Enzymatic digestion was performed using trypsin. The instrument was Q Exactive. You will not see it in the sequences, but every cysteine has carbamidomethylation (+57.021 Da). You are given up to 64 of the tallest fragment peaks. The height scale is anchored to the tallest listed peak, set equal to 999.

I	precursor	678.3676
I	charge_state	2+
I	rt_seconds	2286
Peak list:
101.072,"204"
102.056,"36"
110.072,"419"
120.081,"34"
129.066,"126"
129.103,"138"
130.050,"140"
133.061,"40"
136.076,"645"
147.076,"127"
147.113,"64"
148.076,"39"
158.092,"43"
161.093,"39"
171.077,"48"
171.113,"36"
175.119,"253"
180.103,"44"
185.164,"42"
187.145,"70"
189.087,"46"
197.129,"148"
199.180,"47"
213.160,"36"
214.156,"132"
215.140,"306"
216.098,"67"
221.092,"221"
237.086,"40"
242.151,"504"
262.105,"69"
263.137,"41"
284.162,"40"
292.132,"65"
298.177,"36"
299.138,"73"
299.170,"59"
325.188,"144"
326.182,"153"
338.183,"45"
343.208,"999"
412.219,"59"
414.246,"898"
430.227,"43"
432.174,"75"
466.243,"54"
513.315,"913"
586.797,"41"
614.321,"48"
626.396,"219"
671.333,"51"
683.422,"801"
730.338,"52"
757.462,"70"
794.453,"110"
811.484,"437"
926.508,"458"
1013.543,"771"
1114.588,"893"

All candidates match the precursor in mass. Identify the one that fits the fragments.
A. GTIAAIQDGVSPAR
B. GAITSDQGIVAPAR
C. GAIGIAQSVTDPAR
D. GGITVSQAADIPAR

GAITSDQGIVAPAR, option B.

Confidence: confident
Peaks accounted for: 101.072 a2, 129.066 b2, 158.092 y1-NH3, 161.093 TS-CO internal, 171.077 TS-H2O internal, 171.113 GI internal, 175.119 y1, 185.164 IV-CO internal, 187.145 IT-CO internal, 189.087 TS internal, 197.129 IT-H2O internal, 213.160 IV internal, 214.156 a3, 215.140 IT internal, 242.151 b3, 299.170 QGI internal, 325.188 b4-H2O, 326.182 y3-NH3, 343.208 y3, 412.219 b5-H2O, 414.246 y4, 430.227 b5, 432.174 TSDQ internal, 513.315 y5, 626.396 y6, 683.422 y7, 730.338 b8, 794.453 y8-NH3, 811.484 y8, 926.508 y9, 1114.588 y11